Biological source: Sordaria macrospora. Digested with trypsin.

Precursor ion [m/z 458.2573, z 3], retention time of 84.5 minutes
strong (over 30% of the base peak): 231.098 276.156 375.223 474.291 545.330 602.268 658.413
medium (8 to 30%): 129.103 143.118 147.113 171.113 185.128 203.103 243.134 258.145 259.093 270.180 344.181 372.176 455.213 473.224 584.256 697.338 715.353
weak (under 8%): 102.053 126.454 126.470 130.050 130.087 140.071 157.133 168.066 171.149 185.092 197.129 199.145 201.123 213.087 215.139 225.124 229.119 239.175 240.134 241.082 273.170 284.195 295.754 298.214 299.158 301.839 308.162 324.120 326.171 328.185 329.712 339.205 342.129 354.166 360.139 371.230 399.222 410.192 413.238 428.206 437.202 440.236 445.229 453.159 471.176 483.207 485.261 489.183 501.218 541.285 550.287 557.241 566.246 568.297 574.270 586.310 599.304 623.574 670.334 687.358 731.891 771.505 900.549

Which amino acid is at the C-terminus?
Lysine (K)

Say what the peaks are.
129.10 is y1-H2O; 130.09 is y1-NH3; 143.12 is int. AV-CO; 147.11 is y1; 157.13 is int. LA-CO; 171.11 is int. AV; 171.15 is int. VV-CO; 185.13 is int. LA; 199.15 is int. VV; 201.12 is int. VE-CO; 203.10 is a2; 213.09 is b2-H2O; 215.14 is int. EI-CO; 225.12 is int. EI-H2O; 229.12 is int. VE; 231.10 is b2; 241.08 is int. EE-H2O; 243.13 is int. EI; 258.15 is y2-H2O; 259.09 is int. EE; 270.18 is int. AVV; 273.17 is y5^2; 276.16 is y2; 284.20 is int. LAV; 298.21 is int. LLA; 326.17 is b3-H2O; 328.19 is int. VVE; 329.71 is y6^2; 344.18 is b3; 354.17 is int. EIE-H2O; 372.18 is int. EIE; 375.22 is y3; 399.22 is int. AVVE; 445.23 is a4; 455.21 is b4-H2O; 473.22 is b4; 474.29 is y4; 485.26 is int. IEEL; 501.22 is int. EIEE; 545.33 is y5; 574.27 is a5; 584.26 is b5-H2O; 602.27 is b5; 658.41 is y6; 687.36 is a6; 697.34 is b6-H2O; 715.35 is b6; 771.51 is y7; 900.55 is y8

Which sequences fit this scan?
{"TEIEELLAVVEK": "near certain, 98%"}